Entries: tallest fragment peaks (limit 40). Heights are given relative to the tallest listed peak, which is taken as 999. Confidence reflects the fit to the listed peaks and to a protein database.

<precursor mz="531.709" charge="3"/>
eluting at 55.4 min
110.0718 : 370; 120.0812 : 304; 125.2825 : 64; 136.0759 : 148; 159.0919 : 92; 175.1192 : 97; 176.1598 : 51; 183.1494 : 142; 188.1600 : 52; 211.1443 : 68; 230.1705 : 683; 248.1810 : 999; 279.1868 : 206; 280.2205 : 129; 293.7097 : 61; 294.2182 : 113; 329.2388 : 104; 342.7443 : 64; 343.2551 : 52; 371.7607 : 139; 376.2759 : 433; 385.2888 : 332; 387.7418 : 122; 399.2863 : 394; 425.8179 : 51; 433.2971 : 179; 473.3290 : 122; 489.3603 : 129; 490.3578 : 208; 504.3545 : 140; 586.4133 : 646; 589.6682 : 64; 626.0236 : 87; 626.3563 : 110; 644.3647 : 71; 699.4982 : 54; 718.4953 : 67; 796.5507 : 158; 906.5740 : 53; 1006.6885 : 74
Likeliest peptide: (+229.16)-K(+229.16)PLPLPLK(+229.16) (confidence 0.99)
Calculated mass: 1592.0998 Da
Cleavages seen: 7 of 7
Measured neutral mass: 1592.105 Da
Residues the ladder does not order: none
Peaks accounted for: 230.1705 tag ion, 586.4133 y3, 376.2759 y1, 399.2863 b3 2+, 796.5507 y5, 504.3545 b5 2+, 489.3603 y2, 294.2182 b1 2+, 1006.6885 y7, 342.7443 b2 2+, 293.7097 y3 2+, 699.4982 y4

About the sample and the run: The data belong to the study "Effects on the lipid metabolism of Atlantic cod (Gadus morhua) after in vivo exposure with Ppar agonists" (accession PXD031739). Biological source: Gadus morhua. Sample conditions: material: liver. Digestion: trypsin. MS/MS on Q Exactive, fragmentation by HCD.